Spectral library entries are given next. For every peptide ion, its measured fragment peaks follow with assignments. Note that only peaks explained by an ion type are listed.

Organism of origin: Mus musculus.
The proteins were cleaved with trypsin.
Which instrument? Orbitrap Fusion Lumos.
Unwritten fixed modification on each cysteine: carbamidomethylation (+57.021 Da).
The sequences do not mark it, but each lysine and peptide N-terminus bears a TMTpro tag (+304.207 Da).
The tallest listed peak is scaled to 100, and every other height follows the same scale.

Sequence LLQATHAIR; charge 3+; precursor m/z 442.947
-----
101.071  28 (Q immonium)
110.072  100 (H immonium)
158.094  13 (y1-NH3)
175.120  65 (y1)
209.105  12 (int(HA))
248.654  17 (y4^2+)
271.176  6 (y2-NH3)
288.205  14 (y2)
305.215  30 (tag ion)
310.152  5 (int(ATH))
359.241  29 (y3)
390.306  20 (a1)
418.300  94 (b1)
496.300  29 (y4)
503.389  7 (a2)
531.384  54 (b2)
597.348  23 (y5)
631.457  7 (a3)
650.379  6 (y6-H2O)
659.449  22 (b3)
668.388  25 (y6)
730.473  9 (b4)
779.419  5 (y7-NH3)
796.456  16 (y7)
909.528  7 (y8)
-----
Assignment confidence: very high